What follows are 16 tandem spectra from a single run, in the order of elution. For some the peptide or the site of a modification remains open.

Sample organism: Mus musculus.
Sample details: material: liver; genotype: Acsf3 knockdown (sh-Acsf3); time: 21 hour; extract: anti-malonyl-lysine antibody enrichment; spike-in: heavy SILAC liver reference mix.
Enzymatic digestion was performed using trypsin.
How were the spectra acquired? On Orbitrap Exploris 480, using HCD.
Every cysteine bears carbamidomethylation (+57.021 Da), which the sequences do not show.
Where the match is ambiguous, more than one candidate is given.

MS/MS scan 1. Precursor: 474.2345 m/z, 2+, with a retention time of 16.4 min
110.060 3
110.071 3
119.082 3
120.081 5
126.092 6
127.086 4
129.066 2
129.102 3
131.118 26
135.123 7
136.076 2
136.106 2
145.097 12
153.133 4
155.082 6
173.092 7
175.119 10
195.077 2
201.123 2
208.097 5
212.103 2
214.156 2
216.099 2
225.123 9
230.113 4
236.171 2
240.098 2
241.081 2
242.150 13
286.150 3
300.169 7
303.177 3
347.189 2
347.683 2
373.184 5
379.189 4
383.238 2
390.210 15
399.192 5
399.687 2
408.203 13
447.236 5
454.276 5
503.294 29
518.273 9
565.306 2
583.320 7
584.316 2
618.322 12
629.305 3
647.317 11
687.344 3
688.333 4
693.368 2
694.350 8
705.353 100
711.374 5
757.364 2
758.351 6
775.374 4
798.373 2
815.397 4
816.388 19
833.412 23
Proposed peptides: {"ATQEAFM[+15.9949]K[+6.0201]": "99%"}
Elemental formula: C34[13C]6H64N10O14S
Calculated mass: 946.4525 Da
Cleavages seen: 6 of 7
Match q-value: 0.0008
Taxon: Mus musculus
Peak labels: 120.081 is immonium F | 135.123 is y1-H2O | 136.106 is y1-NH3 | 145.097 is a2 | 153.133 is y1 | 155.082 is b2-H2O | 173.092 is b2 | 236.171 is y2-CH4SO | 300.169 is y2 | 379.189 is y6-H2O²⁺ | 383.238 is y3-CH4SO | 447.236 is y3 | 454.276 is y4-CH4SO | 518.273 is y4 | 583.320 is y5-CH4SO | 629.305 is y5-H2O | 647.317 is y5 | 711.374 is y6-CH4SO | 757.364 is y6-H2O | 758.351 is y6-NH3 | 775.374 is y6

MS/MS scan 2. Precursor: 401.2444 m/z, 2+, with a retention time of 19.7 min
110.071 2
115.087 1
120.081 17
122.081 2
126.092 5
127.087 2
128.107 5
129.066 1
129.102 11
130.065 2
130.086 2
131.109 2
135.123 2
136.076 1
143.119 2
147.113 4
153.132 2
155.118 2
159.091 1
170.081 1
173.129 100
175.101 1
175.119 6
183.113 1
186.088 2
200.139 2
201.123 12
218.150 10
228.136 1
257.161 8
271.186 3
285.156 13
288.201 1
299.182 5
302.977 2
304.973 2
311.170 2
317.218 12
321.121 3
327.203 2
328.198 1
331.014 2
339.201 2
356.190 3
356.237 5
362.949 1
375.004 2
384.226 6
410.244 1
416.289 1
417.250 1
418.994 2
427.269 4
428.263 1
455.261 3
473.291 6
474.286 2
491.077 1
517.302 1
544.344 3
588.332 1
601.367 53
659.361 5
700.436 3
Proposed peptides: {"TVGQEK[+6.0201]K[+6.0201]": "90%"}
Elemental formula: C21[13C]12H60N10O12
Calculated mass: 800.4795 Da
Cleavages seen: 5 of 6
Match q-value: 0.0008
Peak labels: 135.123 is y1-H2O | 153.132 is y1 | 173.129 is a2 | 183.113 is b2-H2O | 186.088 is internal-GQ | 201.123 is b2 | 285.156 is internal-VGQ | 416.289 is y3 | 544.344 is y4 | 601.367 is y5 | 700.436 is y6

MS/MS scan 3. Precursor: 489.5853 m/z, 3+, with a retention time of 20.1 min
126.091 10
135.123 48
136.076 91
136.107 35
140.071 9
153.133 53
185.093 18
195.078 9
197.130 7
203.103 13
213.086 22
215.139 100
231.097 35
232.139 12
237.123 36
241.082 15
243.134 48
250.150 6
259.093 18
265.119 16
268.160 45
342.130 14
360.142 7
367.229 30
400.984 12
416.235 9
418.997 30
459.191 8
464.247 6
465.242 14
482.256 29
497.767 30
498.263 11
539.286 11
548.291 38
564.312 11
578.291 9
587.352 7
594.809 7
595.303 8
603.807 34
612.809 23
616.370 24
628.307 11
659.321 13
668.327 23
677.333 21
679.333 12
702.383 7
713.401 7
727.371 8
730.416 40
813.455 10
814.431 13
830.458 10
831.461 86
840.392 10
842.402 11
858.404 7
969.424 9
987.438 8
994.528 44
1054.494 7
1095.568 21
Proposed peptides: {"LEETYTNK[+6.0201]DVDK[+6.0201]": "99%"}
Elemental formula: C50[13C]12H99N15O25
Calculated mass: 1465.7339 Da
Cleavages seen: 11 of 11
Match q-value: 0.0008
Taxon: Mus musculus
Peak labels: 135.123 is y1-H2O | 136.076 is immonium Y | 136.107 is y1-NH3 | 153.133 is y1 | 203.103 is internal-ET-CO | 213.086 is internal-ET-H2O | 215.139 is a2 | 231.097 is internal-ET | 237.123 is internal-TY-CO | 241.082 is internal-EE-H2O | 243.134 is b2 | 250.150 is y2-H2O | 259.093 is internal-EE | 265.119 is internal-TY | 268.160 is y2 | 342.130 is internal-EET-H2O | 360.142 is internal-EET | 367.229 is y3 | 416.235 is y7²⁺ | 464.247 is y4-H2O | 465.242 is internal-TNK[+6.0201]D | 482.256 is y4 | 497.767 is y8²⁺ | 539.286 is y9-H2O²⁺ | 548.291 is y9²⁺ | 603.807 is y10-H2O²⁺ | 612.809 is y10²⁺ | 616.370 is y5 | 668.327 is y11-H2O²⁺ | 677.333 is y11²⁺ | 730.416 is y6 | 813.455 is y7-H2O | 814.431 is y7-NH3 | 831.461 is y7 | 994.528 is y8 | 1095.568 is y9

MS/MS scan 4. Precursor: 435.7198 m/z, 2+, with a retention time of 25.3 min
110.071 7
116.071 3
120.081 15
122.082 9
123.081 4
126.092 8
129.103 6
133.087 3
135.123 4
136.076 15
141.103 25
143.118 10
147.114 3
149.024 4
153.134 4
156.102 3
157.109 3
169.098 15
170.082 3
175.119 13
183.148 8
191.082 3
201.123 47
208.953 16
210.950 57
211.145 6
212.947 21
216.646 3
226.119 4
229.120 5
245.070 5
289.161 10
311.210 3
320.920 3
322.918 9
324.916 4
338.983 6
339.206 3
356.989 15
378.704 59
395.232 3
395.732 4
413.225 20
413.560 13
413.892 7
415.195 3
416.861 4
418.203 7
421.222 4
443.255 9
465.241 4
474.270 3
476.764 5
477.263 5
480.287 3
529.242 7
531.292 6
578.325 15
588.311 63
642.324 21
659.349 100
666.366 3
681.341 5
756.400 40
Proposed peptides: {"DILNM[+15.9949]DK[+6.0201]": "45%"}
Peak labels: 135.123 is y1-H2O | 153.134 is y1 | 201.123 is a2 | 229.120 is b2 | 415.195 is y3 | 465.241 is y4-CH4SO | 529.242 is y4 | 578.325 is y5-CH4SO | 642.324 is y5

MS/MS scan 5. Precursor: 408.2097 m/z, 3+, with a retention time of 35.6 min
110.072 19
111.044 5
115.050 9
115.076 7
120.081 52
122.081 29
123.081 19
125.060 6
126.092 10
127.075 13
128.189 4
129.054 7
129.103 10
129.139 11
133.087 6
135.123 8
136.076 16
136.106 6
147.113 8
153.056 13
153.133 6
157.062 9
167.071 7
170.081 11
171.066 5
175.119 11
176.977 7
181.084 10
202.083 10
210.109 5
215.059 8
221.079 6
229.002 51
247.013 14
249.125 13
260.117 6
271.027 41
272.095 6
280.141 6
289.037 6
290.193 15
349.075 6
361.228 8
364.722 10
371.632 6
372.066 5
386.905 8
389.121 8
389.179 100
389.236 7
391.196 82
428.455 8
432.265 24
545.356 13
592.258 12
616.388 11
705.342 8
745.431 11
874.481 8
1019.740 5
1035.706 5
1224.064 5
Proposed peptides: {"SNFEEALAAHK[+6.0201]": "99%"}
Elemental formula: C47[13C]6H81N15O18
Calculated mass: 1221.6085 Da
Cleavages seen: 9 of 10
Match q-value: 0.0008
Taxon: Mus musculus
Peak labels: 110.072 is immonium H | 120.081 is immonium F | 135.123 is y1-H2O | 136.106 is y1-NH3 | 153.133 is y1 | 202.083 is b2 | 280.141 is internal-AAH | 290.193 is y2 | 361.228 is y3 | 432.265 is y4 | 545.356 is y5 | 616.388 is y6 | 745.431 is y7 | 874.481 is y8

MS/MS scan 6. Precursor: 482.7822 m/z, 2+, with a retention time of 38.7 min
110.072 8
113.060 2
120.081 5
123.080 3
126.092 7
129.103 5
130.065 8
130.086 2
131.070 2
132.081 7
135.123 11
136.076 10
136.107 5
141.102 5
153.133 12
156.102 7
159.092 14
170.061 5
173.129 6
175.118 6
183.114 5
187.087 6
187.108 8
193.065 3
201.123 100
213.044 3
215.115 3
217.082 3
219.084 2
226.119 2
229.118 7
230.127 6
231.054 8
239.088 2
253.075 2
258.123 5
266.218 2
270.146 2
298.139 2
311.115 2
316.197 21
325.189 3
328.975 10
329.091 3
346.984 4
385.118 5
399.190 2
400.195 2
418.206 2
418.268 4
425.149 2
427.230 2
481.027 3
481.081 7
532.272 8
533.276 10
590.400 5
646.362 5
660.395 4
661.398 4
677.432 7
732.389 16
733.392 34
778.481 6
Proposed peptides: {"WTSPQVIK[+6.0201]": "90%"}
Elemental formula: C39[13C]6H71N11O12
Calculated mass: 963.5485 Da
Cleavages seen: 5 of 7
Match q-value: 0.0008
Taxon: Mus musculus
Peak labels: 135.123 is y1-H2O | 136.107 is y1-NH3 | 153.133 is y1 | 159.092 is immonium W | 266.218 is y2 | 590.400 is y5 | 677.432 is y6 | 778.481 is y7

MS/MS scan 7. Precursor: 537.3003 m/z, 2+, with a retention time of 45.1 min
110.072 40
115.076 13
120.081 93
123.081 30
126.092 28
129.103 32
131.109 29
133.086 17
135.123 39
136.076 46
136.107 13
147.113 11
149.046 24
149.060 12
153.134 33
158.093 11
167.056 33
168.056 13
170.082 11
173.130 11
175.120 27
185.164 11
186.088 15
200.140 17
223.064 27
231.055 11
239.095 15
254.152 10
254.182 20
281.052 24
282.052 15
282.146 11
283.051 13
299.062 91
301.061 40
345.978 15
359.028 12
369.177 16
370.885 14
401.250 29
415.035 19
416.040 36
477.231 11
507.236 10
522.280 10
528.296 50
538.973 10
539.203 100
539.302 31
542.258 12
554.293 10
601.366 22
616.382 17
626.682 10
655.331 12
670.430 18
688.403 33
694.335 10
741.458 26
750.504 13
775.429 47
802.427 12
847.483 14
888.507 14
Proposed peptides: {"QGLSSSIFTK[+6.0201]": "99%"}
Elemental formula: C41[13C]6H78N12O16
Calculated mass: 1072.5860 Da
Cleavages seen: 7 of 9
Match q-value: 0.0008
Taxon: Mus musculus
Peak labels: 120.081 is immonium F | 135.123 is y1-H2O | 136.107 is y1-NH3 | 153.134 is y1 | 158.093 is a2 | 186.088 is b2 | 254.182 is y2 | 282.146 is b3-NH3 | 369.177 is b4-NH3 | 401.250 is y3 | 528.296 is prec-H2O²⁺ | 542.258 is b6-H2O | 601.366 is y5 | 655.331 is b7-H2O | 688.403 is y6 | 775.429 is y7 | 888.507 is y8

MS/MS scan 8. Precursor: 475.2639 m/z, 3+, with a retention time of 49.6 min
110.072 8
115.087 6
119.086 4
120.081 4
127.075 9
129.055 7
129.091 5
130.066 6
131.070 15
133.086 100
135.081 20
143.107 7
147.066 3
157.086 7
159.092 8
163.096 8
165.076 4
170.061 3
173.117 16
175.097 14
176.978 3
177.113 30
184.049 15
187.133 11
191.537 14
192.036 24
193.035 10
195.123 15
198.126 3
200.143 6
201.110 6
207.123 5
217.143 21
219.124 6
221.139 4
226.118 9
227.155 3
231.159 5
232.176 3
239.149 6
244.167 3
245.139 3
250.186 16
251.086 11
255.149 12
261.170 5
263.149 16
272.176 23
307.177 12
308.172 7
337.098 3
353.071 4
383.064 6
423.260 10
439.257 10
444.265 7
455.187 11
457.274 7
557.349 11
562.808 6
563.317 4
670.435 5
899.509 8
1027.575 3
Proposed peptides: {"WLPQNDLLGHPK[+6.0201]": "45%", "WIPQNDLLGHPK[+6.0201]": "45%"}
Peak labels (best match): 110.072 is immonium H | 159.092 is immonium W | 232.176 is y2-H2O | 250.186 is y2 | 272.176 is a2 | 444.265 is y4 | 557.349 is y5 | 562.808 is y10²⁺ | 670.435 is y6 | 899.509 is y8

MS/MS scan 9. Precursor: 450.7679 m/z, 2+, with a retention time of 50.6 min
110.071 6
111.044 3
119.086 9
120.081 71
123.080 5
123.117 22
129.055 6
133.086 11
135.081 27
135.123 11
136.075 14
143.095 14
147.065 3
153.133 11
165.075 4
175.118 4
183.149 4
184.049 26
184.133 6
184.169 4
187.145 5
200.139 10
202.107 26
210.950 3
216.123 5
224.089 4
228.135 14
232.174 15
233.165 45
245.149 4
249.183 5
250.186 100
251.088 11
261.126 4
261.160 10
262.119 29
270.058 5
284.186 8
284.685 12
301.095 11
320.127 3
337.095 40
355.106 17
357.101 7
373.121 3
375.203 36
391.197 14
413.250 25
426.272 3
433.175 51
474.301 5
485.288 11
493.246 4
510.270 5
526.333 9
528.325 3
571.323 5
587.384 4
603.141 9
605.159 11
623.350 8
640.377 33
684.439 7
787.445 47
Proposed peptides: {"IFNLYPK[+6.0201]": "99%"}
Elemental formula: C39[13C]6H67N9O10
Calculated mass: 899.5212 Da
Cleavages seen: 6 of 6
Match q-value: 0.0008
Taxon: Mus musculus
Peak labels: 120.081 is immonium F | 135.123 is y1-H2O | 136.075 is immonium Y | 153.133 is y1 | 200.139 is internal-NL-CO | 228.135 is internal-NL | 232.174 is y2-H2O | 233.165 is a2 | 250.186 is y2 | 261.126 is internal-YP | 261.160 is b2 | 262.119 is internal-FN | 375.203 is b3 | 391.197 is internal-NLY | 413.250 is y3 | 526.333 is y4 | 623.350 is y5-NH3 | 640.377 is y5 | 787.445 is y6

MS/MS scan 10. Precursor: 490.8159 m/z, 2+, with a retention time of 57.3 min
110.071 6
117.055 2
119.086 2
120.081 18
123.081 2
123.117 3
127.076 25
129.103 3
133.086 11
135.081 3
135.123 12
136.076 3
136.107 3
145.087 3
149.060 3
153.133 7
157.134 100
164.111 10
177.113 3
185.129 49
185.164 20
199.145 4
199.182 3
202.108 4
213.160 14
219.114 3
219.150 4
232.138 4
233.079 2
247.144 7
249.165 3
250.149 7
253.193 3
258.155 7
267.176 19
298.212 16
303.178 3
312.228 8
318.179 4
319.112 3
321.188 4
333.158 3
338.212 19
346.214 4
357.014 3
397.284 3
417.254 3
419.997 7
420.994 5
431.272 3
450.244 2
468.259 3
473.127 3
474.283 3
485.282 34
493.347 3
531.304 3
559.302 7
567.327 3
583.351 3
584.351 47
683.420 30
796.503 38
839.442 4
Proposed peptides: {"AILVVFANK[+6.0201]": "99%"}
Elemental formula: C41[13C]6H79N11O11
Calculated mass: 979.6162 Da
Cleavages seen: 7 of 8
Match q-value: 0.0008
Taxon: Mus musculus
Peak labels: 120.081 is immonium F | 135.123 is y1-H2O | 136.107 is y1-NH3 | 153.133 is y1 | 157.134 is a2 | 185.129 is b2 | 185.164 is internal-LV-CO | 199.145 is internal-VV | 213.160 is internal-LV | 219.114 is internal-FA | 219.150 is internal-VF-CO | 247.144 is internal-VF | 249.165 is y2-H2O | 250.149 is y2-NH3 | 267.176 is y2 | 298.212 is b3 | 312.228 is internal-LVV | 318.179 is internal-VFA | 321.188 is y3-NH3 | 333.158 is internal-FAN | 338.212 is y3 | 346.214 is internal-VVF | 397.284 is b4 | 468.259 is y4-NH3 | 485.282 is y4 | 567.327 is y5-NH3 | 584.351 is y5 | 683.420 is y6 | 796.503 is y7

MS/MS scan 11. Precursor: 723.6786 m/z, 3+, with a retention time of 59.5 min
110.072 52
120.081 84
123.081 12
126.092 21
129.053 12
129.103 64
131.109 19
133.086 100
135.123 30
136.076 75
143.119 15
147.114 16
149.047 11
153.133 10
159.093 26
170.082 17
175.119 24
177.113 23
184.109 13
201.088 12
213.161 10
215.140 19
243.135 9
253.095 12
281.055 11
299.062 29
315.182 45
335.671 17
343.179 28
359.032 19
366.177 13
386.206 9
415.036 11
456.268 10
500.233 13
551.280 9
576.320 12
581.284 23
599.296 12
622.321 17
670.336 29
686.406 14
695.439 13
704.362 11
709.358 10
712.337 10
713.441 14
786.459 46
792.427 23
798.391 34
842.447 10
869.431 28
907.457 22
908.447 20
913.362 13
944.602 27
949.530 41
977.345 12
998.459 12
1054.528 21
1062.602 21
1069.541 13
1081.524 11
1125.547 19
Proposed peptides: {"NHFTVAQAEAFDK[+86.0004]AFQEK selected as M+2": "90%"}
Elemental formula: C97H139N25O32
Calculated mass: 2166.0018 Da
Cleavages seen: 8 of 17
Taxon: Mus musculus
Peak labels: 110.072 is immonium H | 120.081 is immonium F | 129.103 is y1-H2O | 147.114 is y1 | 335.671 is b6²⁺ | 386.206 is y3-H2O | 500.233 is b4 | 551.280 is y4 | 581.284 is b5-H2O | 599.296 is b5 | 622.321 is y5 | 670.336 is b6 | 798.391 is b7 | 869.431 is b8

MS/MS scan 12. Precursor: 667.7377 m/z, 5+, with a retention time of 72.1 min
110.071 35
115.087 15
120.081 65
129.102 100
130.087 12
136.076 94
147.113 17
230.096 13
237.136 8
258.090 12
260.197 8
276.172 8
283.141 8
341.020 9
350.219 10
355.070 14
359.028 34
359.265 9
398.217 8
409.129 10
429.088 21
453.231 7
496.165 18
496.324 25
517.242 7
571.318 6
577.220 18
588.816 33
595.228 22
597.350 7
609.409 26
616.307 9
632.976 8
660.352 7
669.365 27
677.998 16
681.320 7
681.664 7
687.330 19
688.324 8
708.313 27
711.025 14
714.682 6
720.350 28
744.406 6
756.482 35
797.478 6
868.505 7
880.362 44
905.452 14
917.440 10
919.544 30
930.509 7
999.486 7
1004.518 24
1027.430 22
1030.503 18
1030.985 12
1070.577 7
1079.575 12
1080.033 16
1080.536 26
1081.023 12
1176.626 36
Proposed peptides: {"CQ[-17.0265]HSVLGDFKPYKPGQAYVPCYFIHVLK": "75%"}
Peak labels: 110.071 is immonium H | 120.081 is immonium F | 129.102 is y1-H2O | 130.087 is y1-NH3 | 136.076 is immonium Y | 147.113 is y1 | 230.096 is internal-PC-CO | 237.136 is internal-HV | 258.090 is internal-PC | 260.197 is y2 | 276.172 is internal-FK | 283.141 is internal-PGQ | 350.219 is internal-IHV | 359.265 is y3 | 398.217 is internal-FIH | 409.129 is b3 | 496.165 is b4 | 496.324 is y4 | 517.242 is internal-PGQAY | 577.220 is b5-H2O | 588.816 is y9²⁺ | 595.228 is b5 | 609.409 is y5 | 616.307 is internal-PGQAYV | 632.976 is b17³⁺ | 687.330 is b18³⁺ | 708.313 is b6 | 720.350 is b19³⁺ | 756.482 is y6 | 880.362 is b8 | 919.544 is y7 | 1027.430 is b9 | 1079.575 is y8 | 1080.033 is b19²⁺ | 1080.536 is b19²⁺+i | 1176.626 is y9

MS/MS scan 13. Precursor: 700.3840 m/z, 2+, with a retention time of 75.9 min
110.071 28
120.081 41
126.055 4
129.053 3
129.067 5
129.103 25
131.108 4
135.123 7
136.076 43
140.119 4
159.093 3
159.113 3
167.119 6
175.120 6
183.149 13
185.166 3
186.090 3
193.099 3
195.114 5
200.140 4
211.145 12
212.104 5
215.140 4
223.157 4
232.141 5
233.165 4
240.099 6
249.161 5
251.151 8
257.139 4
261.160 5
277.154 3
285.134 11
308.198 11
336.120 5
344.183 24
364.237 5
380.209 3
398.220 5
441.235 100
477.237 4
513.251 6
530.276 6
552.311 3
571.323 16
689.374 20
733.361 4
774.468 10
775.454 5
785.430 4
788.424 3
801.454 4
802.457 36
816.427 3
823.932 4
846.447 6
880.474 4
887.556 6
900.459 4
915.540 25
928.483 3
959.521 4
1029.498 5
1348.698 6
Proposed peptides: no peptide assigned

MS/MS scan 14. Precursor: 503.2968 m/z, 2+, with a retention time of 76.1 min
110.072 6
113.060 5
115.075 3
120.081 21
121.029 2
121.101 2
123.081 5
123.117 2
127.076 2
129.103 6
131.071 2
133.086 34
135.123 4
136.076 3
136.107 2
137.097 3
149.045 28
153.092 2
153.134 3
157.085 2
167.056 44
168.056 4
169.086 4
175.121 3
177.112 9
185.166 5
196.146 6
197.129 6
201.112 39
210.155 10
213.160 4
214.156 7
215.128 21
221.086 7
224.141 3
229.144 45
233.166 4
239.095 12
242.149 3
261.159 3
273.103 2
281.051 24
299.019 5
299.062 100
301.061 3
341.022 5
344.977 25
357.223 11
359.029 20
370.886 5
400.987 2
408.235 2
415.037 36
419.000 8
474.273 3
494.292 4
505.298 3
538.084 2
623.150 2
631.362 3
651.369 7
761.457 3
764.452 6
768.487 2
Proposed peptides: {"QILFFFGK[+6.0201]": "65%"}
Peak labels: 120.081 is immonium F | 135.123 is y1-H2O | 136.107 is y1-NH3 | 153.134 is y1 | 210.155 is y2 | 214.156 is a2 | 224.141 is b2-H2O | 242.149 is b2 | 357.223 is y3 | 494.292 is prec-H2O²⁺ | 631.362 is b5-H2O | 651.369 is y5 | 764.452 is y6

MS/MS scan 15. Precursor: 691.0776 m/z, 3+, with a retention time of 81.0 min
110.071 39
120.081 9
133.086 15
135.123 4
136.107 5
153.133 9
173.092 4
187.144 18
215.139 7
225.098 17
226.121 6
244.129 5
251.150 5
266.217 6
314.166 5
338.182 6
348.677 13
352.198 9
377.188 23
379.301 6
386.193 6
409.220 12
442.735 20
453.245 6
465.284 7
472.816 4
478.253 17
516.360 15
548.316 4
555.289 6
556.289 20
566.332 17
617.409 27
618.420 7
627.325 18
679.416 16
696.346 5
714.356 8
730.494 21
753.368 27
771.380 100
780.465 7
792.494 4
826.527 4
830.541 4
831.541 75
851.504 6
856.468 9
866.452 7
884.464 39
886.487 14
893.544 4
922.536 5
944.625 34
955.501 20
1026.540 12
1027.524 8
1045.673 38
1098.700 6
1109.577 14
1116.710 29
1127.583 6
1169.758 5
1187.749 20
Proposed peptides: {"HSLAFASGLAATITITHLLK[+6.0201]": "90%"}
Elemental formula: C89[13C]6H157N25O26
Calculated mass: 2070.1933 Da
Cleavages seen: 18 of 19
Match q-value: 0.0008
Taxon: Mus musculus
Peak labels: 110.071 is immonium H | 120.081 is immonium F | 135.123 is y1-H2O | 136.107 is y1-NH3 | 153.133 is y1 | 173.092 is internal-AT | 187.144 is internal-TI-CO | 215.139 is internal-TI | 225.098 is b2 | 244.129 is internal-AAT | 251.150 is internal-HL | 266.217 is y2 | 314.166 is b6²⁺ | 338.182 is b3 | 348.677 is b7-H2O²⁺ | 352.198 is internal-ITH | 377.188 is b8-H2O²⁺ | 379.301 is y3 | 386.193 is b8²⁺ | 409.220 is b4 | 442.735 is b9²⁺ | 453.245 is internal-TITH | 465.284 is internal-ITHL | 472.816 is y8²⁺ | 478.253 is b10²⁺ | 516.360 is y4 | 555.289 is b12-H2O²⁺ | 556.289 is b5 | 617.409 is y5 | 627.325 is b6 | 696.346 is b7-H2O | 714.356 is b7 | 730.494 is y6 | 753.368 is b8-H2O | 771.380 is b8 | 831.541 is y7 | 856.468 is a9 | 866.452 is b9-H2O | 884.464 is b9 | 944.625 is y8 | 955.501 is b10 | 1026.540 is b11 | 1045.673 is y9 | 1098.700 is y10-H2O | 1109.577 is b12-H2O | 1116.710 is y10 | 1127.583 is b12 | 1187.749 is y11

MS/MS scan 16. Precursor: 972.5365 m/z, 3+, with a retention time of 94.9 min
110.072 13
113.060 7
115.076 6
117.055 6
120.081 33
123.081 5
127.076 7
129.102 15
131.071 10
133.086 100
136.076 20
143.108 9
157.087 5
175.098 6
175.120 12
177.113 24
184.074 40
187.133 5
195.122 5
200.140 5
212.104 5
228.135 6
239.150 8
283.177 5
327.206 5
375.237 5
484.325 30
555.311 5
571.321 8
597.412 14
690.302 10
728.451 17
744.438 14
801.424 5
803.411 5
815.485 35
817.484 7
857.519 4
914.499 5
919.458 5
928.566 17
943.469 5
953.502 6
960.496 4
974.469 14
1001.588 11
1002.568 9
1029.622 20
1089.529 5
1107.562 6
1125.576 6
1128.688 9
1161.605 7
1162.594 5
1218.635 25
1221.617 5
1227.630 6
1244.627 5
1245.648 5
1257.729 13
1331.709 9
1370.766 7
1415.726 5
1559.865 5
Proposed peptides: {"EDFANILDVNLLGMIEVTLSMLPLVR": "90%"}
Elemental formula: C131H219N31O39S2
Calculated mass: 2914.5548 Da
Cleavages seen: 10 of 25
Taxon: Mus musculus
Peak labels: 120.081 is immonium F | 175.120 is y1 | 327.206 is internal-VNL | 484.325 is y4 | 597.412 is y5 | 728.451 is y6 | 815.485 is y7 | 928.566 is y8 | 1029.622 is y9 | 1128.688 is y10 | 1244.627 is b11 | 1257.729 is y11